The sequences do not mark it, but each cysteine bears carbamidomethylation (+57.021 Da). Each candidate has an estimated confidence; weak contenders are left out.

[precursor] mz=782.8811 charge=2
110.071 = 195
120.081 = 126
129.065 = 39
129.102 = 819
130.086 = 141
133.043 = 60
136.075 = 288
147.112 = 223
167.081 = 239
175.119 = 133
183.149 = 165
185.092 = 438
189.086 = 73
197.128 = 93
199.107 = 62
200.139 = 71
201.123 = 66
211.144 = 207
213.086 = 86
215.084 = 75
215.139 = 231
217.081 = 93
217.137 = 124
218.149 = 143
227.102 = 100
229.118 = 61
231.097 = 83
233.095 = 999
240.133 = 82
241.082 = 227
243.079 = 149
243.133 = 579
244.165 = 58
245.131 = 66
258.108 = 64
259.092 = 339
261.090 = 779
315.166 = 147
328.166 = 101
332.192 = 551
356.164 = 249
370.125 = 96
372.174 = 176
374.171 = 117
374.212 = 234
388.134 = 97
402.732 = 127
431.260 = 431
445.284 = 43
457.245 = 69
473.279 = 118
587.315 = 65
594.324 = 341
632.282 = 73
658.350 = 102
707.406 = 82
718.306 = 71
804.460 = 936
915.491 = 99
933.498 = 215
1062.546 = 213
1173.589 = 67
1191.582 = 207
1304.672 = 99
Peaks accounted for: y1 +K 147.112, y2 +A 218.149, y3 +N 332.192, y4 +V 431.260, y5 +Y 594.324, y6 +L 707.406, y7 +P 804.460, y7 2+ 402.732, y8 +E 933.498, y9 +E 1062.546, y10 +E 1191.582, y11 +L 1304.672, b2 +EM 261.090, b3 +L 374.171, y1-H2O 129.102, y1-NH3 130.086, y2-H2O 200.139, y2-NH3 201.123, y3-NH3 315.166, y8-H2O 915.491, b2-H2O 243.079, b3-H2O 356.164, a2 233.095, internal-PL-CO 183.149, internal-EP-CO 199.107, internal-PL 211.144, internal-LE-CO 215.139, internal-ML-CO 217.137, internal-EP 227.102, internal-EE-CO 231.097, internal-EE-H2O 241.082, internal-LE 243.133, internal-ML 245.131, internal-EE 259.092, internal-EEE-H2O 370.125, internal-LEE 372.174, internal-EEE 388.134, internal-PLYVN 587.315, internal-PLYVNA 658.350, immonium Y 136.075
Likeliest peptide: EMLEEEPLYVNAK
ID confidence: 0.99
Other candidates: none close
Modified residues: none
Formula: C69H109N15O24S
Calculated monoisotopic mass: 1563.7491 Da
Bond coverage: 11 of 12
Protein: Nuclear transcription factor Y subunit alpha (NFYA, P23511)
Organism: Homo sapiens
Neutral mass: 1563.748 Da

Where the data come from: organism=Homo sapiens. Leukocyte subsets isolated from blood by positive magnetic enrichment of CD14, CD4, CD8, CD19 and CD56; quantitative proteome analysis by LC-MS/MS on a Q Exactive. Experimental condition: clinical group: rheumatoid arthritis; material: CD4+ T cells; treatment: tocilizumab; time: 4 months; method: LC-MS/MS Q Exactive. Fragmentation type: HCD.